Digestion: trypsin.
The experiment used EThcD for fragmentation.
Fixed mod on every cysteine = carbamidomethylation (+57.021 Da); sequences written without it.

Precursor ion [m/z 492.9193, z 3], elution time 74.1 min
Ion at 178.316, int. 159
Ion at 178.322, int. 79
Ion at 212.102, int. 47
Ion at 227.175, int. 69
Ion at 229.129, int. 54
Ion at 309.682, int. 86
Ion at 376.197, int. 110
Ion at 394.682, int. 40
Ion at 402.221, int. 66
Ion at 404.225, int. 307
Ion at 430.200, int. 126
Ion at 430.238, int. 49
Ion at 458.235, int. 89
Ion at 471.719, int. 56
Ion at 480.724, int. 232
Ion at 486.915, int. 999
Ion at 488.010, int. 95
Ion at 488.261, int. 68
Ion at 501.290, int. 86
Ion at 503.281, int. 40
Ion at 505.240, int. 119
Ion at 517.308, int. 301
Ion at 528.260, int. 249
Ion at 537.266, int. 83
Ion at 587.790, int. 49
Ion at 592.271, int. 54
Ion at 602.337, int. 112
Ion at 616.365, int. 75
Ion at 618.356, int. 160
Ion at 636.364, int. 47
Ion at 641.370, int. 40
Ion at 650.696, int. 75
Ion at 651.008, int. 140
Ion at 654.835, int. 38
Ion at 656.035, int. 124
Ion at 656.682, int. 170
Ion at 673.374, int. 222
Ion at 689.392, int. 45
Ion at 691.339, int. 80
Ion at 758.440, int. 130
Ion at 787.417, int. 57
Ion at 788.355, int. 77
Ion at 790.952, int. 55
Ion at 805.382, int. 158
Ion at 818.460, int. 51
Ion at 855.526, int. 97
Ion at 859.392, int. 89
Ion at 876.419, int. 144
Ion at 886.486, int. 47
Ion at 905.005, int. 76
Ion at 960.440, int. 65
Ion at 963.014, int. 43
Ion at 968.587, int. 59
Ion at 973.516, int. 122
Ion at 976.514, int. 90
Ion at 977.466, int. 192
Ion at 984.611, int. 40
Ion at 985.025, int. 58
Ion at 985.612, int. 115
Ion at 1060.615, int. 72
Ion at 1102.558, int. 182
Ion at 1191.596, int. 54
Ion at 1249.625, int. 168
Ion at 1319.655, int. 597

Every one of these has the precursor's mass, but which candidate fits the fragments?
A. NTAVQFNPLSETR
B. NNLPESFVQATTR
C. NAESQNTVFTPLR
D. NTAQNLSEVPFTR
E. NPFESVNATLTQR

E

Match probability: 99%
What each peak is:
* 212.102 = b2
* 229.129 = c2
* 309.682 = y5^2+
* 376.197 = c3
* 402.221 = y7^2+
* 404.225 = y3
* 486.915 = precursor-18^3+
* 501.290 = z4
* 505.240 = c4
* 517.308 = y4
* 592.271 = c5
* 602.337 = z5
* 618.356 = y5
* 673.374 = z6
* 689.392 = y6
* 691.339 = c6
* 787.417 = z7
* 788.355 = b7
* 805.382 = c7
* 859.392 = b8
* 876.419 = c8
* 886.486 = z8
* 960.440 = b9
* 973.516 = z9
* 977.466 = c9
* 1102.558 = z10
* 1191.596 = c11
* 1249.625 = z11
* 1319.655 = c12